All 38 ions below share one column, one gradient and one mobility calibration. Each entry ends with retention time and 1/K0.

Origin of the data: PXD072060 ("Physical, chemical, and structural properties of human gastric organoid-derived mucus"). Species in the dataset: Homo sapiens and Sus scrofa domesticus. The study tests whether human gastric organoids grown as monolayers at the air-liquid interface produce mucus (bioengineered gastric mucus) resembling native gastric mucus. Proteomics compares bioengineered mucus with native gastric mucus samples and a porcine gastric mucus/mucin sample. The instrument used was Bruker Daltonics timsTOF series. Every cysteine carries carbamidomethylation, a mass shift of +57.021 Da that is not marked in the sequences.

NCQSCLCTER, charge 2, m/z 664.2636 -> 1/K0 0.901, RT 10.6 min
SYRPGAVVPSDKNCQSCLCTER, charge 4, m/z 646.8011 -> 1/K0 0.766, RT 36.9 min
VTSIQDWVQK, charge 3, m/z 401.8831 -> 1/K0 0.667, RT 35.6 min
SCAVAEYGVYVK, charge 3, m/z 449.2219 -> 1/K0 0.740, RT 32.0 min
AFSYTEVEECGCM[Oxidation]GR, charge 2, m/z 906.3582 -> 1/K0 1.061, RT 30.9 min
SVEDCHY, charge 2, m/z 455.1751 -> 1/K0 0.773, RT 9.3 min
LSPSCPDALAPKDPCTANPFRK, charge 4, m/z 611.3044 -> 1/K0 0.846, RT 45.0 min
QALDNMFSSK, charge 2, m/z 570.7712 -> 1/K0 0.848, RT 28.1 min
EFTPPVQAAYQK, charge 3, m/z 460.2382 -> 1/K0 0.770, RT 30.7 min
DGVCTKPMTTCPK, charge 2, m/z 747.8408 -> 1/K0 0.970, RT 15.3 min
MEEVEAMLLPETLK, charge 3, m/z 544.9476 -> 1/K0 0.812, RT 55.5 min
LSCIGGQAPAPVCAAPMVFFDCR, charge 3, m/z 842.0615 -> 1/K0 0.898, RT 59.0 min
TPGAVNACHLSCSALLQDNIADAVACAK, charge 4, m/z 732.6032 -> 1/K0 0.924, RT 55.0 min
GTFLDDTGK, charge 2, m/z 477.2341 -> 1/K0 0.773, RT 18.7 min
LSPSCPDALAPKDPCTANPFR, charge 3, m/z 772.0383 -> 1/K0 0.885, RT 43.9 min
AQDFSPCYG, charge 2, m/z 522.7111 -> 1/K0 0.796, RT 21.4 min
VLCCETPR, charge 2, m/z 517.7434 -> 1/K0 0.799, RT 12.3 min
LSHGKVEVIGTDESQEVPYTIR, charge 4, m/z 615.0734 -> 1/K0 0.798, RT 45.8 min
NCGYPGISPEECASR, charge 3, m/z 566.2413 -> 1/K0 0.756, RT 23.7 min
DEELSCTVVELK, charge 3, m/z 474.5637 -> 1/K0 0.745, RT 36.1 min
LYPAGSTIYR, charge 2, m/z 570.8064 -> 1/K0 0.846, RT 25.3 min
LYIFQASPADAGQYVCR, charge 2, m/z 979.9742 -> 1/K0 1.107, RT 48.6 min
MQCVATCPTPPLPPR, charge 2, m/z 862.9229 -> 1/K0 1.050, RT 34.5 min
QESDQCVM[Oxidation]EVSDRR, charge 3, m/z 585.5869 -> 1/K0 0.797, RT 14.7 min
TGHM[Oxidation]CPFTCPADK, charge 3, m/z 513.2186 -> 1/K0 0.733, RT 16.3 min
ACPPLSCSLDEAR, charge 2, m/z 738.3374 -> 1/K0 0.991, RT 26.8 min
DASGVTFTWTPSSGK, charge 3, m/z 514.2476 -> 1/K0 0.730, RT 37.7 min
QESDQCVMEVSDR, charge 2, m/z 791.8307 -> 1/K0 0.977, RT 19.6 min
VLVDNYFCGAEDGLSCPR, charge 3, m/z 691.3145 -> 1/K0 0.900, RT 46.8 min
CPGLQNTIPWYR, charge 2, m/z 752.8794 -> 1/K0 0.944, RT 46.2 min
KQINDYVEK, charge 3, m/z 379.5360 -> 1/K0 0.676, RT 14.1 min
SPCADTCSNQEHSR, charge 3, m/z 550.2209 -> 1/K0 0.795, RT 3.9 min
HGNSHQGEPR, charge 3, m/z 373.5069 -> 1/K0 0.718, RT 1.8 min
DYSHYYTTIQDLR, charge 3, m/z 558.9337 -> 1/K0 0.769, RT 42.8 min
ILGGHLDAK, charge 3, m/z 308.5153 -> 1/K0 0.690, RT 28.4 min
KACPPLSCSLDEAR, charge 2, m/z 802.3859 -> 1/K0 0.959, RT 33.0 min
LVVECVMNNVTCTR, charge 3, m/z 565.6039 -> 1/K0 0.799, RT 43.1 min
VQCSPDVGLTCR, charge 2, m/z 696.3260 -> 1/K0 0.931, RT 21.3 min